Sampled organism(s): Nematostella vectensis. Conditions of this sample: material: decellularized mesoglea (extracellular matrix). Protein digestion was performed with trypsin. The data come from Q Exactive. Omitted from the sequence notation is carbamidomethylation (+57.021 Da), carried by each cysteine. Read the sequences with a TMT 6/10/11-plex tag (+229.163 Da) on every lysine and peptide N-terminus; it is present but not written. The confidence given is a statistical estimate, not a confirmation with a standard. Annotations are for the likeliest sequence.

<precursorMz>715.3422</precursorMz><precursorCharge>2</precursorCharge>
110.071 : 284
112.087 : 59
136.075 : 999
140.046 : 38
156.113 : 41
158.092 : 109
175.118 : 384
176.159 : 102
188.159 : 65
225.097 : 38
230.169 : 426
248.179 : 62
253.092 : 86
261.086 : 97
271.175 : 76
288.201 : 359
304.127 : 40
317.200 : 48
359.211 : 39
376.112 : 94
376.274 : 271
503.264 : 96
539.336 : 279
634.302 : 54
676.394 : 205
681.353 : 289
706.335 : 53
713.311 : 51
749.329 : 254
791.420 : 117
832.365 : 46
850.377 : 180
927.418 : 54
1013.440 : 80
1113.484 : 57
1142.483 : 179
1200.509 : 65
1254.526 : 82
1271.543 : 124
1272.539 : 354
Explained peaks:
y1 +R: 175.118
y2 +L: 288.201
y5 +TYE: 681.353
y7 +MD: 927.418
y9 +GE: 1113.484
b1 +S: 317.200
b3 +GE: 503.264
b4 +M: 634.302
b5 +D: 749.329
b6 +T: 850.377
b7 +Y: 1013.440
b8 +E: 1142.483
y1-NH3: 158.092
y2-NH3: 271.175
b6-H2O: 832.365
parent-H2O^2+: 706.335
imm(R-NH3): 112.087
imm(Y): 136.075
cleaved tag: 230.169
First choice: SGEMDTYELR
Probability: 99%
Monoisotopic mass: 1428.6758 Da
Mass error: -4.2 ppm
Matched intensity: 60%
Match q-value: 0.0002